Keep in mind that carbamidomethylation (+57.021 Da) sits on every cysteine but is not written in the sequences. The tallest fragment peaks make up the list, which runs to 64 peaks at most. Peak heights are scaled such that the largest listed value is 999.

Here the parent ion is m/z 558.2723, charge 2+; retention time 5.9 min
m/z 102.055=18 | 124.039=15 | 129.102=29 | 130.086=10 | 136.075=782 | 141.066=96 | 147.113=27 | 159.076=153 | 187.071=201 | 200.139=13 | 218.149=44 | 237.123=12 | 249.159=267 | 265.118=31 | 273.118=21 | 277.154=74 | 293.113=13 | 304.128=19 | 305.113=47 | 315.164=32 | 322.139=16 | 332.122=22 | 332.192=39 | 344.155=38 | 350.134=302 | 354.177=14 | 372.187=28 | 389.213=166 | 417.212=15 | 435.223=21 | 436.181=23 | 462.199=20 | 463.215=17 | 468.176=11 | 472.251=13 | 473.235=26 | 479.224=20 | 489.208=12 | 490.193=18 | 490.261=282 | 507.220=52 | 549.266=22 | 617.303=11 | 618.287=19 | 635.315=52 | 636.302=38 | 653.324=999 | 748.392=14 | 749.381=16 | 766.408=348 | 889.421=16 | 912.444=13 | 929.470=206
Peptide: GEYIYTGNAK
Confidence: 0.99
Modifications: none
Elemental formula: C50H74N12O17
Theoretical neutral mass: 1114.5295 Da
Error: +0.5 ppm
Cleavages seen: 8 of 9
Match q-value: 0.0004
Neutral mass: 1114.530 Da
Order not fixed by the main ion series: G1-E2
Labelled peaks:
m/z 653.324: y6
m/z 136.075: immonium Y
m/z 766.408: y7
m/z 350.134: b3
m/z 490.261: y5
m/z 249.159: YI-28 internal
m/z 929.470: y8
m/z 187.071: b2
m/z 389.213: y4
m/z 159.076: a2
m/z 277.154: YI internal
m/z 635.315: y6-18
m/z 218.149: y2
m/z 332.192: y3
m/z 344.155: TGNA internal
m/z 636.302: y6-17
m/z 315.164: y3-17
m/z 265.118: YT internal
m/z 129.102: y1-18
m/z 372.187: y4-17
m/z 147.113: y1
m/z 473.235: y5-17
m/z 436.181: YTGN internal
m/z 549.266: precursor-18^2
m/z 332.122: b3-18
m/z 435.223: a4
m/z 273.118: TGN internal
m/z 102.055: immonium E
m/z 463.215: b4
m/z 749.381: y7-17
m/z 322.139: a3
m/z 748.392: y7-18
m/z 200.139: y2-18
m/z 293.113: EY internal
m/z 472.251: y5-18
m/z 912.444: y8-17
m/z 237.123: y5-17^2
m/z 130.086: y1-17

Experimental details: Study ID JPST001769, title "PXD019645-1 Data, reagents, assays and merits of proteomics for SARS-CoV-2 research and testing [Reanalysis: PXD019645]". Digestion of the proteins employed trypsin. Source instrument: Orbitrap Fusion Lumos.